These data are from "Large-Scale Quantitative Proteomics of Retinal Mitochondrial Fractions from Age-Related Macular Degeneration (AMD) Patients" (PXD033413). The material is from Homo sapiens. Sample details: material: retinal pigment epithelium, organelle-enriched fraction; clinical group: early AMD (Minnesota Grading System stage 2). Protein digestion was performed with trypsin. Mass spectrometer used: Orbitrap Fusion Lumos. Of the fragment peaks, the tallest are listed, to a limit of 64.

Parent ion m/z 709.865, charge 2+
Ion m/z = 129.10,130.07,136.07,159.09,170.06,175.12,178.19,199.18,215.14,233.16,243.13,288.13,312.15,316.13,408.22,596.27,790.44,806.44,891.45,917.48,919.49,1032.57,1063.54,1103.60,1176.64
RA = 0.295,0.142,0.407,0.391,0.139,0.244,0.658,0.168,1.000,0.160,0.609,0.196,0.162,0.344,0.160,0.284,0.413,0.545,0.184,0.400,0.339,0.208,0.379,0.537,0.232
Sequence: WEALESLSQSLR
Posterior probability: 90%
Close rivals: -
Molecular formula: C62H99N17O21; Backbone bonds with an ion: 5 of 11; Species: Homo sapiens
Fragment assignments:
159.09 imm W
175.12 y1
288.13 a2
316.13 b2
790.44 y7
919.49 y8
1032.57 y9
1103.60 y10